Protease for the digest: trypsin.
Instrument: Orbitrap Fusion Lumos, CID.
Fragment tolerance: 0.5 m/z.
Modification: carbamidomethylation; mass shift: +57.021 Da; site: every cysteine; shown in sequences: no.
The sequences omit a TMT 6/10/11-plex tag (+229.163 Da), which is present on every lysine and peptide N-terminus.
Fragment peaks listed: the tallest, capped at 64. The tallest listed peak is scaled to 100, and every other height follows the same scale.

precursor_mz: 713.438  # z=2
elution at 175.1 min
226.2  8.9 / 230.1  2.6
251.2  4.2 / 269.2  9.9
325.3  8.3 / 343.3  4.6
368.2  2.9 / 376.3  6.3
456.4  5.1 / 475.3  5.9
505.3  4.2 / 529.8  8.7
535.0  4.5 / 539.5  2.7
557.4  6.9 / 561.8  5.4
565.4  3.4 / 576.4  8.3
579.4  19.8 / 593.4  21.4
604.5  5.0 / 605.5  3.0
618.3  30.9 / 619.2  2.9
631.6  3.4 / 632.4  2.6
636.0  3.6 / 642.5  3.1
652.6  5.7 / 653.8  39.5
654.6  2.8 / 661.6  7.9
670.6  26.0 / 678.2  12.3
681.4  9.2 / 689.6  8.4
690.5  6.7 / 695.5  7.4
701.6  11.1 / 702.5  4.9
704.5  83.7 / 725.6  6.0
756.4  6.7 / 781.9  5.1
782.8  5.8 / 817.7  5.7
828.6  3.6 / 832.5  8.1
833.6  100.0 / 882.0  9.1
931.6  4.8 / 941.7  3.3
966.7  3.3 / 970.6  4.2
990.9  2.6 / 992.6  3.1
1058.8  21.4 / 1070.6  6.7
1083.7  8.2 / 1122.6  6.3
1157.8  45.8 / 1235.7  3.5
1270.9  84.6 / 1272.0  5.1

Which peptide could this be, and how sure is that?
ILTIYPQVLH [99%]

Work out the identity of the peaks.
ion	m/z
y2	269.2
y3	368.2
y5	593.4
y8	970.6
y9	1083.7
b1	343.3
b2	456.4
b3	557.4
b4	670.6
b5	833.6
b7	1058.8
b8	1157.8
b9	1270.9
y2-H2O	251.2
y5-NH3	576.4
b3-H2O	539.5
b4-H2O	652.6
a4	642.5
parent-H2O^2+	704.5
b9 isotope	1272.0

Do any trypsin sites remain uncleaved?
The peptide contains none.

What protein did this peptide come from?
E3 ubiquitin-protein ligase RNF213 (RNF213, Q63HN8), residues 3831 to 3840.

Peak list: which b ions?
b1, b2, b3, b4, b5, b7, b8 and b9.